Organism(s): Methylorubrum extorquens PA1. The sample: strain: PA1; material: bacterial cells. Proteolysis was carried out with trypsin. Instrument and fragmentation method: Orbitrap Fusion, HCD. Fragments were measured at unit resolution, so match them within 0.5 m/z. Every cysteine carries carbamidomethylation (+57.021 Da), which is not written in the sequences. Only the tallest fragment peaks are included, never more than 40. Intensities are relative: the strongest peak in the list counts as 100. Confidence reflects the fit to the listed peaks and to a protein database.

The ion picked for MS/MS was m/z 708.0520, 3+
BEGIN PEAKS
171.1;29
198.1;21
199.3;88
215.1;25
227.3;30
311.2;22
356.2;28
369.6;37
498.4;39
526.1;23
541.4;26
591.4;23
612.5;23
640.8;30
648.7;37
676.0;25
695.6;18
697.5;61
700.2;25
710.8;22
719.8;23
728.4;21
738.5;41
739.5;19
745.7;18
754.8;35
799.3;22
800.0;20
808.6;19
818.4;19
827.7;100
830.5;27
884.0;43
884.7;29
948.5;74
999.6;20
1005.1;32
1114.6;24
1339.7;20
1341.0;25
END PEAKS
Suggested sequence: ILELGGTVPKDAEAGPDALQK
Certainty: firm
PTMs: none | Elemental formula: C93H156N24O32 | Mass error: +1.1 ppm | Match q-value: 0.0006 | Measured neutral mass: 2121.134 Da
Labelled peaks:
728.4,y(7)
999.6,y(10)
1114.6,y(11)
1339.7,y(13)
719.8,y(14)^2+
827.7,y(17)^2+
884.0,y(18)^2+
948.5,y(19)^2+
1005.1,y(20)^2+
227.3,b(2)
356.2,b(3)
526.1,b(5)
818.4,y(17)-H2O^2+
199.3,a(2)
799.3,y(8) or y(16)^2+